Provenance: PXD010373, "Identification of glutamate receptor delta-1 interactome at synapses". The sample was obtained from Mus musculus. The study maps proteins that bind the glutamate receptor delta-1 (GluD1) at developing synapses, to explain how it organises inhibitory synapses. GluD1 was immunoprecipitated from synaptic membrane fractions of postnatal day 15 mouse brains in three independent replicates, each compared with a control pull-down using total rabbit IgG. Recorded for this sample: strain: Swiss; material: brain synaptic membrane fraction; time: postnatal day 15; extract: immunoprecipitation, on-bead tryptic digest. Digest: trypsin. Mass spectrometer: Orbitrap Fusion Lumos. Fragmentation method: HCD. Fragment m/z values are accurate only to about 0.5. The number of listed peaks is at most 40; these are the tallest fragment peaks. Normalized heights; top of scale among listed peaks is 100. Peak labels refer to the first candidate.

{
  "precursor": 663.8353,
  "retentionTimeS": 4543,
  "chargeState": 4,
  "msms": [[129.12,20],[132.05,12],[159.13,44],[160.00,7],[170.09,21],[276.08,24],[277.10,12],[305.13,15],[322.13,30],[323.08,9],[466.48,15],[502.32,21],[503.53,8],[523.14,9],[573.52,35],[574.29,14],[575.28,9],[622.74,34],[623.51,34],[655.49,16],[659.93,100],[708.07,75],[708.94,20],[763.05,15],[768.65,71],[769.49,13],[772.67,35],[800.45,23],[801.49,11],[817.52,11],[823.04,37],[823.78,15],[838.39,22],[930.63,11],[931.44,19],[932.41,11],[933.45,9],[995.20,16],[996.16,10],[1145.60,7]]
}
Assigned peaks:
ion	m/z
Imm-W	159.13
y2	276.08
a2	322.13
y8++ or y13-H2O+++	466.48
y4	502.32
y10++	573.52
y11++	622.74
y13++	708.07
y21+++	768.65
y14++	772.67
y7	800.45
y7 isotope	801.49
y22+++	823.04
y15++	838.39
y17++	930.63
y8	931.44
y8 isotope	932.41
y18++	995.20
y10	1145.60
Peptide call: WYDAKEANMEGIVTIMGLKPETR 99%
PTMs: none; Molecular formula: C117H186N30O36S2; Calculated monoisotopic mass: 2651.3087 Da; Precursor error: +1.3 ppm; Bonds covered: 13 of 22; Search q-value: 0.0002; From protein: Neural cell adhesion molecule 1 (Ncam1, P13595); Neutral mass: 2651.312 Da; Residues whose order the peaks leave open: D3-K5, A7-N8, G11-I12, T14-I15, G17-K19, P20-E21, T22-R23